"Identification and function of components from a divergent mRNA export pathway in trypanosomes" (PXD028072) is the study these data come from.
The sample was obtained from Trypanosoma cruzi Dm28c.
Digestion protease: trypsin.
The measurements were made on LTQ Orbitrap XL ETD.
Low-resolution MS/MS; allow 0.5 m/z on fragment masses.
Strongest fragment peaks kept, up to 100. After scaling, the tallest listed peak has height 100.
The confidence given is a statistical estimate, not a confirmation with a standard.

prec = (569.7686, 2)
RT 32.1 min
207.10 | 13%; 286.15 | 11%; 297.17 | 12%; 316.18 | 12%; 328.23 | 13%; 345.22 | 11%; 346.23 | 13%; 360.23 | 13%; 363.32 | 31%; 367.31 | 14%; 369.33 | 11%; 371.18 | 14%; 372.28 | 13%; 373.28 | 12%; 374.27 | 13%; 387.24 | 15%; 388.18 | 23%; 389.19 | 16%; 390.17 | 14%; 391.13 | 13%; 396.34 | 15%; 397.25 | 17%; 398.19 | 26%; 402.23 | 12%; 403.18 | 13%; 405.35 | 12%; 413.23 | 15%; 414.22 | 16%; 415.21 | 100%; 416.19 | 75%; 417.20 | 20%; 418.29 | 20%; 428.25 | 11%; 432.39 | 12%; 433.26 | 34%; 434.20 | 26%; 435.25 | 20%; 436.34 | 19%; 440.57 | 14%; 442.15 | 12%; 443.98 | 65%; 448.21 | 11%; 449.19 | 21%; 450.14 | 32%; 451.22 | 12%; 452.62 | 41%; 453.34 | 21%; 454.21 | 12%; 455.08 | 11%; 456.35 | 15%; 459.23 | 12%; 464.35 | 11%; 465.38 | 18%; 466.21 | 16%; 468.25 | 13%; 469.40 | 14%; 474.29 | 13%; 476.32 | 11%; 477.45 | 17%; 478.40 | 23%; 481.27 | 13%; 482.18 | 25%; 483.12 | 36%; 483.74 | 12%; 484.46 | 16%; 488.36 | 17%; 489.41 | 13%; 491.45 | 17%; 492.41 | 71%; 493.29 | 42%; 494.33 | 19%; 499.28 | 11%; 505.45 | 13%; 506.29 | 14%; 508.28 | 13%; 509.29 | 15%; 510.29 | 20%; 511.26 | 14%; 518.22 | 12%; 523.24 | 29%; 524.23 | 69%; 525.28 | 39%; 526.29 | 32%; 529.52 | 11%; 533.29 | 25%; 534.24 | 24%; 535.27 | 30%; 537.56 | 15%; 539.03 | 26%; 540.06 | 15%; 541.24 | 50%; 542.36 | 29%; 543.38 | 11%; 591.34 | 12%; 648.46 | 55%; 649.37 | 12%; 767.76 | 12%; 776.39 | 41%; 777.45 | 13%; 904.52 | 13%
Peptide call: SFQQGVEGMR (very high)
Precursor error: -0.9 ppm
Matched intensity: 13%
Annotated peaks: 492.41 is y4, 591.34 is y5, 648.46 is y6, 904.52 is y8, 345.22 is b3-H2O or y3-H2O, 346.23 is b3-NH3 or y3-NH3, 363.32 is y3 or b3, 474.29 is b4-NH3 or y4-H2O, 776.39 is y7 or b7, 649.37 is y6 M+1